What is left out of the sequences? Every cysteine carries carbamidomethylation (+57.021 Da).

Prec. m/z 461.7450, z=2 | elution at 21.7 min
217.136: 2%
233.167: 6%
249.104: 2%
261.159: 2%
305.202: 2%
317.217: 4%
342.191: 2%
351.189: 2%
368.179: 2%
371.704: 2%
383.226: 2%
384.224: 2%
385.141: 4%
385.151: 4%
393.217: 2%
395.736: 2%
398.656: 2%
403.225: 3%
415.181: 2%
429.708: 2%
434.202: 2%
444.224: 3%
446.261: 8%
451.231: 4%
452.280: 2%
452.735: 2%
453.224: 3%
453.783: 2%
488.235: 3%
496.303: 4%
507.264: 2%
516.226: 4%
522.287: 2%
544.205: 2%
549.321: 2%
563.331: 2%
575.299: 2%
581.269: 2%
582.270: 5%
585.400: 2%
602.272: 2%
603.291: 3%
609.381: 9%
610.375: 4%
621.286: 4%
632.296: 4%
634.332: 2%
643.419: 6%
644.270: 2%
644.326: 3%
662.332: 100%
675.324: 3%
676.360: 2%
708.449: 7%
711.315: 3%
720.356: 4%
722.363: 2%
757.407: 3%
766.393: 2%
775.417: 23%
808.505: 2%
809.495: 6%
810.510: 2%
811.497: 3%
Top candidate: FLSEEGIK
Est. probability: 99%
Competing matches: none found
Elemental formula: C42H67N9O14; Calculated mass: 921.4807 Da; Precursor mass error: -5.7 ppm; Matched intensity: 49%; Bonds covered: 5 of 7; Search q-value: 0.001; From protein: Protein translocase subunit SecA (secA, A0A444W406); Location: 385-392; Measured neutral mass: 921.475 Da
Fragment ions: 662.332 is y6, 775.417 is y7, 446.261 is y4, 233.167 is a2, 317.217 is y3, 757.407 is y7-H2O, 644.326 is y6-H2O, 575.299 is y5, 261.159 is b2

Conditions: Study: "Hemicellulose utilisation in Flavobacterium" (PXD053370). In terms of species, the sample is from Flavobacterium sp. F52. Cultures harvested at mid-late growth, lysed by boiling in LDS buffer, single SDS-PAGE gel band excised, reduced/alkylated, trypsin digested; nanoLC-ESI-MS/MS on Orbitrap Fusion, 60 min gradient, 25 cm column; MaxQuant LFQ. Sample conditions: material: whole cells; medium: minimal A medium with glucose. The proteins underwent trypsin digestion. Instrument for these spectra: Orbitrap Fusion.